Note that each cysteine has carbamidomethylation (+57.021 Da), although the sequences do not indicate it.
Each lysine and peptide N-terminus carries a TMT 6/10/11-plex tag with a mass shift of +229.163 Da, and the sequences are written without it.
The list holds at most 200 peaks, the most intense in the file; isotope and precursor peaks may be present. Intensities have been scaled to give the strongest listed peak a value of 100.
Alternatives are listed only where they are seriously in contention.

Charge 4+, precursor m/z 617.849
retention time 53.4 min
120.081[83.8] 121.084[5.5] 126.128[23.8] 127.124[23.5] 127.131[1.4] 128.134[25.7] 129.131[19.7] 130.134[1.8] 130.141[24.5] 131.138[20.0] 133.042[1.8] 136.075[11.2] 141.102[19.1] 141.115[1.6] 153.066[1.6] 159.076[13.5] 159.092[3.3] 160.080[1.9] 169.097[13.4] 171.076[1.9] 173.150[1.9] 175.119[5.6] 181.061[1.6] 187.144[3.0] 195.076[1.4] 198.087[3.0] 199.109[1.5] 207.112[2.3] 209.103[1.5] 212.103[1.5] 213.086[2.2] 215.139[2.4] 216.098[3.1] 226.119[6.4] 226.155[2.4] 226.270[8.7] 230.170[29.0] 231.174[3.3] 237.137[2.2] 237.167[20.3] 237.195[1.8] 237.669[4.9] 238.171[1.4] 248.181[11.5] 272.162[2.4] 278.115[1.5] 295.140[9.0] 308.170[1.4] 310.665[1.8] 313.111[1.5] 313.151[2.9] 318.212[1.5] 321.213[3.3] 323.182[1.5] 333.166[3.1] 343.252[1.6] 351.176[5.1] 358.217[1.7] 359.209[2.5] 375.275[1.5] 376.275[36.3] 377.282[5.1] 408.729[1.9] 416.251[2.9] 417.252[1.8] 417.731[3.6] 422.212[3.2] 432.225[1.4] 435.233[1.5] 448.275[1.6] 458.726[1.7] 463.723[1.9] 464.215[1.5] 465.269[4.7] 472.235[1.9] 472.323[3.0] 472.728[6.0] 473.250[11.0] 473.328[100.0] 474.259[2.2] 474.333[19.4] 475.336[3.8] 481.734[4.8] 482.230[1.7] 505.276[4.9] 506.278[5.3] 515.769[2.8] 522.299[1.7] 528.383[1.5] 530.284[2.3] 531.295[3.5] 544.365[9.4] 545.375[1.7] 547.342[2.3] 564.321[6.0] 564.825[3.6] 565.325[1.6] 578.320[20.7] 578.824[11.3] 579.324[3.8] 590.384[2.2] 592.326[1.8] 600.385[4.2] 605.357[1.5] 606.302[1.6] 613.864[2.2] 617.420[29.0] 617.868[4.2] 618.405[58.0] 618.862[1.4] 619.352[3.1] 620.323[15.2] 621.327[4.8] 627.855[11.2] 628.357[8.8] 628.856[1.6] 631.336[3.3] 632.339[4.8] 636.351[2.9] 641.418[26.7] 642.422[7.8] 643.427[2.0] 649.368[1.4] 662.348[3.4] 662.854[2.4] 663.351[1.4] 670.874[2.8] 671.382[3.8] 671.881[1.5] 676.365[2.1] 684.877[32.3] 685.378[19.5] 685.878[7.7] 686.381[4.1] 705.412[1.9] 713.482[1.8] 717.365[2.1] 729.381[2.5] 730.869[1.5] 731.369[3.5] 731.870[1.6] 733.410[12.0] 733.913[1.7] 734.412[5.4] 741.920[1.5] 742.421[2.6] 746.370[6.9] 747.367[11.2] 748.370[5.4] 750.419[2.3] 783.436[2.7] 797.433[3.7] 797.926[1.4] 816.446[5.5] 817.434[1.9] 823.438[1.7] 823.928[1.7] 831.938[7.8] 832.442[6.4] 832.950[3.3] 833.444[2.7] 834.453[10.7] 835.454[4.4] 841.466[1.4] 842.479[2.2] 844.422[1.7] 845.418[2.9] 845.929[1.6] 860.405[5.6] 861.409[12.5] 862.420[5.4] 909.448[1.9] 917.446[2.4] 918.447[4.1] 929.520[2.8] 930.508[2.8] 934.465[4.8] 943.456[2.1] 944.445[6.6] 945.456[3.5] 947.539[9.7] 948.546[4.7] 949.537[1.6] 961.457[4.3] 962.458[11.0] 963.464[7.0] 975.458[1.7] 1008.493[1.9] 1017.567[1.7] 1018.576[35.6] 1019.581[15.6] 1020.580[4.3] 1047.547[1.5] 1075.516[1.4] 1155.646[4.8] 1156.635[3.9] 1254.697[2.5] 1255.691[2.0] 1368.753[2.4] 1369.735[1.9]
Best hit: NEFITLAHVNPQSFPAPK (confidence 99%)
Matched intensity: 65%; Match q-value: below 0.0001
Peak assignments: 120.081 is imm(F); 121.084 is imm(F) iso1; 126.128 is tag reporter; 127.124 is tag reporter; 127.131 is tag reporter; 128.134 is tag reporter; 129.131 is tag reporter; 130.134 is tag reporter; 130.141 is tag reporter; 131.138 is tag reporter; 141.102 is int. PA-CO; 169.097 is int. PA; 187.144 is int. IT-CO; 198.087 is int. QS-H2O; 209.103 is int. AH; 212.103 is int. NP; 215.139 is int. IT; 216.098 is int. QS; 226.119 is int. PQ; 230.170 is whole tag; 231.174 is whole tag iso1; 237.137 is int. HV; 237.167 is y2^2; 237.669 is y2^2 iso1; 238.171 is y2^2 iso2; 295.140 is int. PQS-H2O; 308.170 is int. AHV; 313.151 is int. PQS; 321.213 is y4^2; 351.176 is int. HVN; 376.275 is y1; 377.282 is y1 iso1; 422.212 is int. AHVN; 473.250 is b2; 473.328 is y2; 474.333 is y2 iso1; 475.336 is y2 iso2; 544.365 is y3; 578.320 is b8^2; 578.824 is b8^2 iso1; 579.324 is b8^2 iso2; 592.326 is a3; 620.323 is b3; 621.327 is b3 iso1; 627.855 is b9^2; 628.357 is b9^2 iso1; 628.856 is b9^2 iso2; 641.418 is y4; 642.422 is y4 iso1; 643.427 is y4 iso2; 676.365 is b10-NH3^2; 684.877 is b10^2; 685.378 is b10^2 iso1; 685.878 is b10^2 iso2; 686.381 is b10^2 iso3; 705.412 is a4; 733.410 is b4; 734.412 is b4 iso1; 797.433 is b12^2; 816.446 is b5-H2O; 817.434 is b5-NH3; 831.938 is b13-H2O^2; 832.442 is b13-H2O^2 iso1; 832.950 is b13-H2O^2 iso2; 833.444 is b13-H2O^2 iso3; 834.453 is b5; 835.454 is b5 iso1; 929.520 is b6-H2O; 930.508 is b6-NH3; 947.539 is b6; 948.546 is b6 iso1; 1018.576 is b7; 1019.581 is b7 iso1; 1020.580 is b7 iso2; 1254.697 is b9; 1255.691 is b9 iso1; 1368.753 is b10

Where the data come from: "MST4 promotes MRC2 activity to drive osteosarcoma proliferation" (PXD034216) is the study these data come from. The specimen is from Homo sapiens. Conditions of this sample: strain: SaOS-2; material: osteosarcoma cells; tmt mix: MST4 overexpression and empty vector control, three replicates each. Digest: trypsin. Acquisition details: instrument Orbitrap Fusion, fragmentation HCD.